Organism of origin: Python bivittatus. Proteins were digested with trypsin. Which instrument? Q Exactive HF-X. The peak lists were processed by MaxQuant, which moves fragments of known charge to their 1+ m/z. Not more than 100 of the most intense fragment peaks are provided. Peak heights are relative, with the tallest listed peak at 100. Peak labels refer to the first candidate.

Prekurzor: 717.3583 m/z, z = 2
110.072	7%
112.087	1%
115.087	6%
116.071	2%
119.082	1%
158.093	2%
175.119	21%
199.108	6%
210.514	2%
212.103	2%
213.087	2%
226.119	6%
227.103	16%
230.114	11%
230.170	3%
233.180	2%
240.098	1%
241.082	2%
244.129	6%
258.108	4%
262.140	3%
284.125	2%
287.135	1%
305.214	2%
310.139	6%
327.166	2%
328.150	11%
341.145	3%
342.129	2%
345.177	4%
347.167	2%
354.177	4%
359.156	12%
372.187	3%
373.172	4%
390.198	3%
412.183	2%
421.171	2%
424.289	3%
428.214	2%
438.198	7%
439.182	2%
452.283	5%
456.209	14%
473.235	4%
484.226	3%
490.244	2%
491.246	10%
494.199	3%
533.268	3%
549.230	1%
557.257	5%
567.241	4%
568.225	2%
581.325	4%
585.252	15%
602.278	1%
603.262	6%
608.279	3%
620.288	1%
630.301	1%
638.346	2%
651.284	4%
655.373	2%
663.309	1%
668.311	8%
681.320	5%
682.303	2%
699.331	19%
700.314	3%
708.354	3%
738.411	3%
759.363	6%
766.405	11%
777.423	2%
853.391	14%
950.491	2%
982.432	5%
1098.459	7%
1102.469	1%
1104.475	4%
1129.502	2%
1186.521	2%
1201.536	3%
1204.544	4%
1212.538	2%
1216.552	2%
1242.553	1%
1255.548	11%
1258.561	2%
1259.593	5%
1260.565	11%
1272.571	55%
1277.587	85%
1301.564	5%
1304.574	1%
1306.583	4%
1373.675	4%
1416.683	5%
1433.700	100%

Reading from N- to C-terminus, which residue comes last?
It is arginine (R).

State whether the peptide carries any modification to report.
Yes, the following: a TMTpro tag on the N-terminus.

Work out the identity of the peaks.
y1 175.119
y3 347.167
y4 484.226
y6 668.311
y8 853.391
y9 982.432
b1 452.283
b2 581.325
b3 638.346
b4 766.405
b6 950.491
b9 1259.593
b9²⁺ 630.301
y1-NH3 158.093
y6-NH3 651.284
a1 424.289
a4 738.411
precursor-H2O²⁺ 708.354
precursor 1433.700
imm H 110.072
imm R-NH3 112.087
whole tag 305.214

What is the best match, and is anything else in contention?
[TMTpro]-FEGQPSHGDR [99%]

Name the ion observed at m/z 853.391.
m/z 853.391 is identified as y8, representing the last 8 residues (GQPSHGDR), charge 1+.

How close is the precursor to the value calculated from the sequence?
The m/z should be 717.3583 in theory, so the error is 0.0 ppm.

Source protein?
Xin actin-binding repeat-containing protein 1-like (LOC103065898, A0A9F5MTW9), residues 156 to 165.

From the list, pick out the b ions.
b1, b2, b3, b4, b6 and b9.